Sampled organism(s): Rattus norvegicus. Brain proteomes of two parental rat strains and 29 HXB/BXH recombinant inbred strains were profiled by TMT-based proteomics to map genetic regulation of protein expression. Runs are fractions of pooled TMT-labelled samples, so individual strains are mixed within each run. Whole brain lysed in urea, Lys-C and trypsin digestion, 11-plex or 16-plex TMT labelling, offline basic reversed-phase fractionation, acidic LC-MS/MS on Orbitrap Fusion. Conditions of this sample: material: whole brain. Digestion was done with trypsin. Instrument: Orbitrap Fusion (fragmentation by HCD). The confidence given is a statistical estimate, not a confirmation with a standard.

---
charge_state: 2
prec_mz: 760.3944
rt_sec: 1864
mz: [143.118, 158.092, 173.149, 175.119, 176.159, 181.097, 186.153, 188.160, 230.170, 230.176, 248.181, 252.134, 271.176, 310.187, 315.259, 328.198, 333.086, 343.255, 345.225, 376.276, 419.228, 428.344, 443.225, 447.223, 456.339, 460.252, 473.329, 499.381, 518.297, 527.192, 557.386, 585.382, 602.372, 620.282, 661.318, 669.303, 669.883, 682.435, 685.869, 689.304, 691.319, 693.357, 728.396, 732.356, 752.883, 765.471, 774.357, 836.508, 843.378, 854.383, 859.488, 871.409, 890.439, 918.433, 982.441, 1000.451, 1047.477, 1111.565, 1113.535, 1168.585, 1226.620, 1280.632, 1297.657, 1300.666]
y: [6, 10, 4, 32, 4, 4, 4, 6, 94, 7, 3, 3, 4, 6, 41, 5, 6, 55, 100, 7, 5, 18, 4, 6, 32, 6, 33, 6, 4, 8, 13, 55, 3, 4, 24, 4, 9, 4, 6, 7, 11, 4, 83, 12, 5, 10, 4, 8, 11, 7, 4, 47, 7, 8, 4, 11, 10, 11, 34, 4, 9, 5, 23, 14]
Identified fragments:
175.119 y1 +R
345.225 y3 +GL
460.252 y4 +D
620.282 y5 +C[Carbamidomethyl]
691.319 y6 +A
343.255 b1 +[TMT6plex]-I
456.339 b2 +I
585.382 b3 +E
682.435 b4 +P
158.092 y1-NH3
271.176 y2-NH3
328.198 y3-NH3
443.225 y4-NH3
774.357 y7-CH4SO
871.409 y8-CH4SO
1000.451 y9-CH4SO
1113.535 y10-CH4SO
765.471 b5-CH4SO
836.508 b6-CH4SO
1111.565 b8-CH4SO
1168.585 b9-CH4SO
315.259 a1
428.344 a2
557.386 a3
728.396 p-CH4SO^2+
333.086 C[Carbamidomethyl]DG internal
230.170 intact tag
Top candidate: [TMT6plex]-IIEPM[Oxidation]AC[Carbamidomethyl]DGLR
P(correct): 99%
Close rivals: nothing close
Modifications: a TMT 6/10/11-plex tag on the N-terminus, oxidation on M5 and carbamidomethylation on C7
Molecular formula: C61[13C]4H111N16[15N]O20S2
Error: +0.3 ppm
Intensity explained: 71%
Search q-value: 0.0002
Protein: Plasma membrane calcium-transporting ATPase 3 (Atp2b3, Q64568)
Location: 634-644
Organism: Rattus norvegicus
Observed mass: 1518.774 Da
Stretches of unproven order: G9-L10